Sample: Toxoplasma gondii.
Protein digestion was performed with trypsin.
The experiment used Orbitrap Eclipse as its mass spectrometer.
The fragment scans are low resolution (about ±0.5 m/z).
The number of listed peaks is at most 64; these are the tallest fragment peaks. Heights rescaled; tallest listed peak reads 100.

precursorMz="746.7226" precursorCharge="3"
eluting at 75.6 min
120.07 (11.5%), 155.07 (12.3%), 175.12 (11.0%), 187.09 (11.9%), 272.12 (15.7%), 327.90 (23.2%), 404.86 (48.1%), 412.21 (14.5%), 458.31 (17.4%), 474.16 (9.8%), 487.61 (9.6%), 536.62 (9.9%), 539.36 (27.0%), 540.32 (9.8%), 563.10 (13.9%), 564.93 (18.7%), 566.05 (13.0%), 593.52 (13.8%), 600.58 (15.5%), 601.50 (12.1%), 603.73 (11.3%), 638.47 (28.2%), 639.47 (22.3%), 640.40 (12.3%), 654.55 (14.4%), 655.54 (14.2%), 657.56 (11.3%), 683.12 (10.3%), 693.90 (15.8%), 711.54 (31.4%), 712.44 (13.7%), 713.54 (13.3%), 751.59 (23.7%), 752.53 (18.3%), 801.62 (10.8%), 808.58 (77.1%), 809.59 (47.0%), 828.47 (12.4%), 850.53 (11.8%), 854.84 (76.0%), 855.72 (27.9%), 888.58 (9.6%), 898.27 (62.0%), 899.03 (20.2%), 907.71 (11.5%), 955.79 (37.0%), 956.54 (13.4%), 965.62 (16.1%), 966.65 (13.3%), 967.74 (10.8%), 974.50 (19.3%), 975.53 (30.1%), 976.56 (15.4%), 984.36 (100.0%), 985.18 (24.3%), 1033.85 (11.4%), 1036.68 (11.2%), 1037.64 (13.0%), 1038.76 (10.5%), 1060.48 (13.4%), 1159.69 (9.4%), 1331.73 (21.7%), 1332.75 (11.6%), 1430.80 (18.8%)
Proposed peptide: GDVGDSPVFRGEDVPGPVAVLR (prob. 99%)
Modifications: none
Monoisotopic mass: 2237.1440 Da
Mass error: +0.9 ppm
Explained intensity: 55%
Source protein: Cyclic nucleotide-binding domain-containing protein (TGME49_219070, S8EN17)
Protein's organism: Toxoplasma gondii
Observed mass: 2237.146 Da
Residues the ladder does not order: G1-D2, P7-F9, R10-D13, P17-V18, A19-L21
Labelled peaks: y1 175.12, y4 458.31, y6 654.55, y6^2 327.90, y7 711.54, y8 808.58, y8^2 404.86, y9 907.71, y13^2 683.12, y16^2 854.84, y17^2 898.27, y18^2 955.79, y19^2 984.36, y20^2 1033.85, b3 272.12, b13 1331.73, b14 1430.80, y5-H2O 539.36, b2-H2O 155.07, b13-H2O^2 657.56, imm F 120.07, y5-H2O M+1 540.32, y7 M+1 712.44, y8 M+1 809.59, b13 M+1 1332.75